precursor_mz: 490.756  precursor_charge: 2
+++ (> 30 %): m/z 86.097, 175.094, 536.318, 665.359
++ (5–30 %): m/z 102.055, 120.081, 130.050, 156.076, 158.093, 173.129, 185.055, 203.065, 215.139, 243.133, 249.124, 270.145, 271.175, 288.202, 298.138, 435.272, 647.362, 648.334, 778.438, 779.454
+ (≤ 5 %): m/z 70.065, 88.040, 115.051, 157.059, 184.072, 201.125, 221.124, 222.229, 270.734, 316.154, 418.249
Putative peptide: DSLETFLR, probability 99%
Modifications: none
Calculated monoisotopic mass: 979.4975 Da
Matched intensity: 73%
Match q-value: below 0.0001
Organism: Streptococcus pneumoniae
Neutral mass: 979.497 Da
Assigned peaks:
- 288.202: y2
- 435.272: y3
- 536.318: y4
- 665.359: y5
- 778.438: y6
- 203.065: b2
- 316.154: b3
- 158.093: y1-NH3
- 271.175: y2-NH3
- 418.249: y3-NH3
- 648.334: y5-NH3
- 185.055: b2-H2O
- 298.138: b3-H2O
- 88.040: a1
- 173.129: int(SL-CO)
- 201.125: int(SL)
- 215.139: int(LE-CO)
- 243.133: int(LE)
- 249.124: int(TF)
- 86.097: imm(L/I)
- 102.055: imm(E)
- 120.081: imm(F)

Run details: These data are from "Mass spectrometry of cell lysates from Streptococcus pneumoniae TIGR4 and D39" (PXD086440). Species in the dataset: Streptococcus pneumoniae TIGR4 and Streptococcus pneumoniae D39. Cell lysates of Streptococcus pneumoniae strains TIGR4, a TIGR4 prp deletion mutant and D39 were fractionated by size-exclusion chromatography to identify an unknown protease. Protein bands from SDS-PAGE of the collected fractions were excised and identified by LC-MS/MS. The sample: strain: TIGR4; genotype: wild type; material: cell lysate; extract: size-exclusion fractions 4-5, >10 kDa, SDS-PAGE band. Digestion: trypsin. Instrument = Q Exactive HF.